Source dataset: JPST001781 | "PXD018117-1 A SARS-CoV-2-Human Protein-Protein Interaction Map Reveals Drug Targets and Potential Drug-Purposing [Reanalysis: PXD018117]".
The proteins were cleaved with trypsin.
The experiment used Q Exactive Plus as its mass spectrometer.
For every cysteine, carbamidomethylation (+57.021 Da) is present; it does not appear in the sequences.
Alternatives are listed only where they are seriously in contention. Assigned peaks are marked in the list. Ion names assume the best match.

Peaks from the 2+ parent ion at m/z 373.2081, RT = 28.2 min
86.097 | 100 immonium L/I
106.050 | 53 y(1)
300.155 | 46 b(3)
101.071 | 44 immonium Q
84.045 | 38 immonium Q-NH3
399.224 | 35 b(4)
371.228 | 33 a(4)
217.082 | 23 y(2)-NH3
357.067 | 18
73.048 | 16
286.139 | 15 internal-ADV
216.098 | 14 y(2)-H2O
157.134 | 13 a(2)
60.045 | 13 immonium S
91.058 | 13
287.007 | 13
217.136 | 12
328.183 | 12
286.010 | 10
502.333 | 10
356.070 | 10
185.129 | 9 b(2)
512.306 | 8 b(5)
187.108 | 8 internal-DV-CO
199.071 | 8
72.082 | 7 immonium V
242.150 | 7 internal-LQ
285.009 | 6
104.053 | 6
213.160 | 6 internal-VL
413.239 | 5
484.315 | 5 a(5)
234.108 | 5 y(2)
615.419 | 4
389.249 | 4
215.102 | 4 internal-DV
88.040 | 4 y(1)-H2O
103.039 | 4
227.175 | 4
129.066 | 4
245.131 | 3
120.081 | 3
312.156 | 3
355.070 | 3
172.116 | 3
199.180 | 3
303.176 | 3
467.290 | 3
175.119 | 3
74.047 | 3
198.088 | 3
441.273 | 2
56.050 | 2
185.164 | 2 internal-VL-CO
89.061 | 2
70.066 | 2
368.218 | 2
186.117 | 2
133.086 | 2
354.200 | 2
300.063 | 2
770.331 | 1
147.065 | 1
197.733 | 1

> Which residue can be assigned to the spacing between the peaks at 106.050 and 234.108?
Between the peaks lies a gap of 128.058, matching glutamine (Q), for which the residue mass is 128.059.

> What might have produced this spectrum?
LADVLQS
Match confidence: fairly high

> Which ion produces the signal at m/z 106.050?
m/z 106.050 is labelled y(1), which refers to the last residue (S), charge 1+.

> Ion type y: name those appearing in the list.
y1 and y2.

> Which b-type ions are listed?
b2, b3, b4 and b5.